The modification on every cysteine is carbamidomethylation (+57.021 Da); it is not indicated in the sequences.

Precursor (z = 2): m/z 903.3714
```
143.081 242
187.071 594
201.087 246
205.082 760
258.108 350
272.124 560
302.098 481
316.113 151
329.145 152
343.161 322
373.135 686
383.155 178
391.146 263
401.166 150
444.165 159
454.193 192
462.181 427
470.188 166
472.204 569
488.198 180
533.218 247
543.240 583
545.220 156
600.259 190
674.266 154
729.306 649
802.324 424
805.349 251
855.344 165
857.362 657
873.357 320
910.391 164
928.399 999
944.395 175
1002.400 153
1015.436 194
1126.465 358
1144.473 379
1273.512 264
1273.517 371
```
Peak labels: y2+ +DA 205.082; y4+ +GE 391.146; y5+ +A 462.181; y6+ +A 533.218; b2+ +AA 143.081; b3+ +E 272.124; b4+ +A 343.161; b5+ +E 472.204; b6+ +A 543.240; b7+ +G 600.259; b8+ +E 729.306; b9+ +Q 857.362; b10+ +A 928.399; b11+ +S 1015.436; b12+ +E 1144.473; b13+ +E 1273.517; y2-H2O+ 187.071; y3-H2O+ 316.113; y4-H2O+ 373.135; b5-H2O+ 454.193; b10-H2O+ 910.391; b12-H2O+ 1126.465; internal AE 201.087; internal EQ 258.108; internal GED 302.098; internal EQA 329.145; internal AEAE 401.166
Proposed peptide: AAEAEAGEQASEEAAGEDA
P(correct): 99%
Mods: none | Calculated monoisotopic mass: 1804.7235 Da | Precursor error: +2.6 ppm | Matched intensity: 80% | Bond coverage: 15 of 18 | Neutral mass: 1804.728 Da | Residues the ladder does not order: G16-E17, D18-A19

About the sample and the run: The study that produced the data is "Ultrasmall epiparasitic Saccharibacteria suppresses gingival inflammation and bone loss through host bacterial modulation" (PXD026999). Organism: Schaalia odontolytica. Enzyme: trypsin. The mass spectrometer was Orbitrap Fusion.